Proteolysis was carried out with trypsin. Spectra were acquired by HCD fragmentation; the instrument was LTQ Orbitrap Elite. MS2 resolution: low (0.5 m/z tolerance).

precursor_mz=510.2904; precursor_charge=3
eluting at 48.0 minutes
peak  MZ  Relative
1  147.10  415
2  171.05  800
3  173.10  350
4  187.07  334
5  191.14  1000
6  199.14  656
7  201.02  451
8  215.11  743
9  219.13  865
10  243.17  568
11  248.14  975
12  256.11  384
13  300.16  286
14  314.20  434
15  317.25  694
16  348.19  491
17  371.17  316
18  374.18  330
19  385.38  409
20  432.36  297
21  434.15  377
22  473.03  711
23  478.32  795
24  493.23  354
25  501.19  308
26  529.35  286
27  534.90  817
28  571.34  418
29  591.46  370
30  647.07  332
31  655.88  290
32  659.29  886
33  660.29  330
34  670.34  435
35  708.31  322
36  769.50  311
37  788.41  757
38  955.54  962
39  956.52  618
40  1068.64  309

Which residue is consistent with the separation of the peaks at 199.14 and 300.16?
Taking the difference yields 101.02, in agreement with threonine (T), residue mass 101.05.

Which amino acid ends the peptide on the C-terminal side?
The residue is lysine (K).

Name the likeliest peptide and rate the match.
VVTAVSALENIDGIK, firm

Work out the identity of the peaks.
y6 (659.29), a2 (171.05), y7 (788.41), y3 (317.25), b2 (199.14), y1 (147.10), b10^2 (493.23), y6 13C (660.29), b4 or b8^2 (371.17), y4 (432.36), b3 (300.16), a6 (529.35)

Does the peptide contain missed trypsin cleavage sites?
It has none.

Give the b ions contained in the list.
b2, b3 and b10.

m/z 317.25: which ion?
Peak m/z 317.25 -> y3: the last 3 residues (GIK), charge 1+.